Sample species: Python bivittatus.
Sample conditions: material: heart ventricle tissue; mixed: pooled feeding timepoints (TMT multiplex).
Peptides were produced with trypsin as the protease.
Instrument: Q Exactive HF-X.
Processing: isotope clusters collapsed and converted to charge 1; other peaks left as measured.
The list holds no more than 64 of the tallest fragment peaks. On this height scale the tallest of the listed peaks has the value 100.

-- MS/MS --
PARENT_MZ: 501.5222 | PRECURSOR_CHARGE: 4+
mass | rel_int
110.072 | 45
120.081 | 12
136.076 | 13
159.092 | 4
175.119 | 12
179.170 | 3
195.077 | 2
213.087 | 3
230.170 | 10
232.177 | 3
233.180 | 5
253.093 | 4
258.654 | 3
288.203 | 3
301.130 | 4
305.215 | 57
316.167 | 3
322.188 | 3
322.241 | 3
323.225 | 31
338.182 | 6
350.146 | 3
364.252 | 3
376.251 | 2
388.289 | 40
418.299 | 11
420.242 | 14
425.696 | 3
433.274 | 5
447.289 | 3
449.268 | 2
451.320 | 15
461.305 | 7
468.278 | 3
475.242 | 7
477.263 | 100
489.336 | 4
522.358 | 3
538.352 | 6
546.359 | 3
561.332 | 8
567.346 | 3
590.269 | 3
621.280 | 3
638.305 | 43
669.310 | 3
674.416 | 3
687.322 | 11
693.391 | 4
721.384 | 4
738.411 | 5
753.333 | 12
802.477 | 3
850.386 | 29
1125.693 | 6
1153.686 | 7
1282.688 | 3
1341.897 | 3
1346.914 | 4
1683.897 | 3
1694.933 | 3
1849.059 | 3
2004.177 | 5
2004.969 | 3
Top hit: [TMTpro]-DGPFK[TMTpro]PDHYRY [98%]
Monoisotopic mass: 2002.0558 Da | Share of listed intensity explained: 60% | Protein: Adenosylhomocysteinase (AHCY, A0A9F2WEB1) | Location: 423-433 | Order taken from the database: P3-F4, H8-Y9, R10-Y11
Identified fragments: y2 at 338.18, y4 at 638.31, y5 at 753.33, y6 at 850.39, y6²⁺ at 425.70, y7 at 1282.69, b1 at 420.24, b2 at 477.26, b4 at 721.38, b5 at 1153.69, y4-NH3 at 621.28, a2 at 449.27, a4 at 693.39, a5 at 1125.69, internal PD at 213.09, internal DH at 253.09, internal HY at 301.13, internal PDH at 350.15, internal PDHYR at 669.31, imm. H at 110.07, imm. F at 120.08, imm. Y at 136.08, whole tag at 305.22